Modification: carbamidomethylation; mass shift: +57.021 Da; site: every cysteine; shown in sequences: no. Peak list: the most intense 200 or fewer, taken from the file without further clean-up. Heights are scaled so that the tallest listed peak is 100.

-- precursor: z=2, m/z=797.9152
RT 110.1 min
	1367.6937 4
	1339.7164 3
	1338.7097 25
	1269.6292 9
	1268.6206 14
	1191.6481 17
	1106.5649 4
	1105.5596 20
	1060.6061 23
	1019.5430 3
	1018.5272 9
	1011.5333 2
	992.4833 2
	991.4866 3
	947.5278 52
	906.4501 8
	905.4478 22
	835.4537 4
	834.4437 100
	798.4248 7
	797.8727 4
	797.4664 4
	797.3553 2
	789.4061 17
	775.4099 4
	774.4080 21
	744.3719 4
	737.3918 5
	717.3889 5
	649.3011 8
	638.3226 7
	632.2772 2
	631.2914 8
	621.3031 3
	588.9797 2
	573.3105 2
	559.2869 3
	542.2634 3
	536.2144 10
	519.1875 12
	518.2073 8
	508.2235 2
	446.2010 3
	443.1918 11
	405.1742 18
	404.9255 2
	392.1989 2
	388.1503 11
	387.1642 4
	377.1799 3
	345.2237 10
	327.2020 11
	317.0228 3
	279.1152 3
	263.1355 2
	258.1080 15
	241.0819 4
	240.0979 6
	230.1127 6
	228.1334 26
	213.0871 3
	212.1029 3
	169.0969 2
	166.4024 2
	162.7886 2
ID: INVYSIMGGSIDGLR
Confidence: 99%
Modified residues: none | Formula: C69H115N19O22S | Monoisotopic mass: 1593.8185 Da | Mass error: -1.6 ppm | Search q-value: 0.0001 | Observed mass: 1593.816 Da | Residues the ladder does not order: I1-N2, G9-D12, G13-R15
Ions assigned: 228.1334 [b2], 905.4478 [y9], 774.4080 [y8], 1105.5596 [y11], 789.4061 [precursor-NH3 2+], 1268.6206 [y12], 327.2020 [b3], 345.2237 [y3], 1018.5272 [y10], 1269.6292 [y12 isotope], 906.4501 [y9 isotope], 717.3889 [y7], 775.4099 [y8 isotope], 1106.5649 [y11 isotope], 1367.6937 [y13], 377.1799 [internal NVY], 559.2869 [b5-H2O]

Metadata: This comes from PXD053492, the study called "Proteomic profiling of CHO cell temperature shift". Taxon: Cricetulus griseus. Sample details: strain: CHO-K1 (monoclonal antibody producing); material: cells; medium: SFM-II; treatment: temperature shift to 31 °C. The proteins had been digested by trypsin. The measurements used Orbitrap Eclipse as the mass spectrometer and HCD for fragmentation.